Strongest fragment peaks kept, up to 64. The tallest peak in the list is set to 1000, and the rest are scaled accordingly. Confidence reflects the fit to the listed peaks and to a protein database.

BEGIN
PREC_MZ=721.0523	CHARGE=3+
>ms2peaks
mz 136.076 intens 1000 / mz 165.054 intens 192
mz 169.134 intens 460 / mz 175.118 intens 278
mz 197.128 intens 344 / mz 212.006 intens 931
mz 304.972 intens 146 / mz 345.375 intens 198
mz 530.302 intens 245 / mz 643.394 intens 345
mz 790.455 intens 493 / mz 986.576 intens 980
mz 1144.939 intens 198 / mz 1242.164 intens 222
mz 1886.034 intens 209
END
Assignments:
y1: 175.118
y5: 530.302
y6: 643.394
y7: 790.455
y9: 986.576
b2-H2O: 197.128
Y immonium: 136.076
Hits: {"TLHVQTASSSYPVFIGQGIR": "probable, 90%"}
Molecular formula: C97H153N27O29; Precursor mass error: +1.1 ppm; Intensity explained: 59%; Backbone bonds with an ion: 5 of 19; Residues the ladder does not order: T1-Y11, P12-V13, G16-I19

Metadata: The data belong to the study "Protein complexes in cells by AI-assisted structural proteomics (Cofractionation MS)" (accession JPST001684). Species of origin: Bacillus subtilis subsp. subtilis str. 168. The sample: strain: 168. The proteins were cleaved with trypsin. Data acquired on Q Exactive.